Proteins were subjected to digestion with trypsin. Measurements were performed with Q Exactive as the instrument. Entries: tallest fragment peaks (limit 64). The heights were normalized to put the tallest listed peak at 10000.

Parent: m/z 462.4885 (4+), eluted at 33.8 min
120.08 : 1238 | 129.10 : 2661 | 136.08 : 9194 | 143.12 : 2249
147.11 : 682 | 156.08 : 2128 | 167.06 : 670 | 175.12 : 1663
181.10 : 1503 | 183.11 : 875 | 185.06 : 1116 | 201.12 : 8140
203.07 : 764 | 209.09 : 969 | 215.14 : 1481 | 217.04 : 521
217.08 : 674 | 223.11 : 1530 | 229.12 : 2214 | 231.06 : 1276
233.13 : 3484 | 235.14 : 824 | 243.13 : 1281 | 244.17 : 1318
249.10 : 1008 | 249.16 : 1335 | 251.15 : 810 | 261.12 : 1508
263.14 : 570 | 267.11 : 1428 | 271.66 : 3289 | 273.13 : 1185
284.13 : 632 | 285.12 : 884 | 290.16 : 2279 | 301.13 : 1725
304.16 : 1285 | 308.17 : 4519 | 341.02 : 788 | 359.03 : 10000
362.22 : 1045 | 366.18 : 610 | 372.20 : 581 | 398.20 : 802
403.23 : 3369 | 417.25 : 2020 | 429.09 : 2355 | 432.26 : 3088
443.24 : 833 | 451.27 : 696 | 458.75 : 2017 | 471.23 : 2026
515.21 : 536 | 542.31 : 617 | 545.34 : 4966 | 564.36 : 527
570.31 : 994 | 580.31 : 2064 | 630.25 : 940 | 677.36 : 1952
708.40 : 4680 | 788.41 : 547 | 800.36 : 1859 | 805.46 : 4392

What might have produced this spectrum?
GIHYVDDLEPYIERK
Posterior probability: 99%

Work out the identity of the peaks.
136.08: immonium Y
545.34: y4
708.40: y5
308.17: b3
805.46: y6
403.23: y6^2+
432.26: y3
129.10: y1-H2O
290.16: b3-H2O
143.12: a2
471.23: b4
458.75: y7-H2O^2+
800.36: b7
570.31: b5
443.24: a4
147.11: y1
542.31: a5